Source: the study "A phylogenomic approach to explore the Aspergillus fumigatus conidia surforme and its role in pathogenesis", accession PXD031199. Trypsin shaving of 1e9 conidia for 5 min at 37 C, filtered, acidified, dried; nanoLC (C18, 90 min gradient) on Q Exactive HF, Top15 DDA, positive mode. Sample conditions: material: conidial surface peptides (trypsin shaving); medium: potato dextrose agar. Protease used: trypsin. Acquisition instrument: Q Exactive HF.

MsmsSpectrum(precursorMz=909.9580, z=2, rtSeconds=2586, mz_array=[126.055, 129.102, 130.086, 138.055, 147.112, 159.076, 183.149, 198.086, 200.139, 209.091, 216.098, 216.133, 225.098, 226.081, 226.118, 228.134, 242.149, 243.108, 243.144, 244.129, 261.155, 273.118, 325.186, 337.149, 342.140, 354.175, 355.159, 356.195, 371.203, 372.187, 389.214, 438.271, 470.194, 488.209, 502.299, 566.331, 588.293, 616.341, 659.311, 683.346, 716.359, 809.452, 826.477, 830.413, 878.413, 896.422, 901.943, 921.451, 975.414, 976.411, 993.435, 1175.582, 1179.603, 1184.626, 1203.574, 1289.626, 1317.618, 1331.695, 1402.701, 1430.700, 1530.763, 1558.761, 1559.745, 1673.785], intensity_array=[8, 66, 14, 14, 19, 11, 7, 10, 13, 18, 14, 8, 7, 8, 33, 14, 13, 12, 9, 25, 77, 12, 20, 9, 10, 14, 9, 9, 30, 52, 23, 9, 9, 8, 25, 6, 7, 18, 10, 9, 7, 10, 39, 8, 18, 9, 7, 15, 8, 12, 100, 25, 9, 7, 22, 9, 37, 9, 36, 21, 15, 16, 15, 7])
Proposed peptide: TGGGSQFSRDPLNLQNK
Estimated probability: 0.99
PTMs: none; Elemental formula: C76H123N25O27; Monoisotopic mass: 1817.9020 Da; Bonds covered: 12 of 16; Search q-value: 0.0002
Matched peaks: y1-H2O = 129.10, y1-NH3 = 130.09, y1 = 147.11, b2 = 159.08, b3-H2O = 198.09, internal LN-CO = 200.14, b3 = 216.10, internal LN = 228.13, internal LQ = 242.15, internal QN = 243.11, y2-H2O = 243.14, y2-NH3 = 244.13, y2 = 261.16, b4 = 273.12, internal PLN = 325.19, b5-H2O = 342.14, internal NLQ = 356.20, y3-H2O = 371.20, y3-NH3 = 372.19, y3 = 389.21, internal PLNL = 438.27, b6-H2O = 470.19, b6 = 488.21, y4 = 502.30, internal PLNLQ = 566.33, y5 = 616.34, b13++ = 659.31, y7-NH3 = 809.45, y7 = 826.48, b9 = 878.41, b10-NH3 = 976.41, b10 = 993.44, a12 = 1175.58, y10 = 1184.63, b12 = 1203.57, a13 = 1289.63, b13 = 1317.62, y11 = 1331.70, a14 = 1402.70, b14 = 1430.70, a15 = 1530.76, b15 = 1558.76